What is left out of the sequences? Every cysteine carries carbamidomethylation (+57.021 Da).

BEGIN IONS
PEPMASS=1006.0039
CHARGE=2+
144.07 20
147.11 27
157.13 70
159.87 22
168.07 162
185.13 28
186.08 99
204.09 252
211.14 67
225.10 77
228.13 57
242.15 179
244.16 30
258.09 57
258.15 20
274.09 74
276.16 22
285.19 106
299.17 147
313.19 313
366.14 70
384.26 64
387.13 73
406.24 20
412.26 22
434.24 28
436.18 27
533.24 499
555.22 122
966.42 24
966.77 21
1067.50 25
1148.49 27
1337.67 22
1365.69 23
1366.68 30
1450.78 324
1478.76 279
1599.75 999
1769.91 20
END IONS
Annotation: 147.11 y(1); 276.16 y(2); 436.18 y(3); 533.24 y(4); 1148.49 y(9); 1599.75 y(13); 185.13 b(2); 242.15 b(3); 313.19 b(4); 412.26 b(5); 1365.69 b(13); 1478.76 b(14); 258.15 y(2)-H2O; 157.13 a(2); 285.19 a(4); 384.26 a(5); 1450.78 a(14); 211.14 int(PL); 228.13 int(GAV); 258.09 int(PC); 299.17 int(IQG); 387.13 int(PCE)
Matches:
* AIGAVPLIQGEYMIPCEK plus a sodium ion in place of a proton (+21.982 Da), site not determined | 90%
From protein: Cathepsin D (CTSD, P07339); Taxon: Homo sapiens

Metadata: The material is from Homo sapiens. Experimental condition: material: cerebrospinal fluid. Digested with trypsin. Spectra from Q Exactive. Peaks come from MaxQuant's processed lists, in which most multiply charged fragments are given as 1+.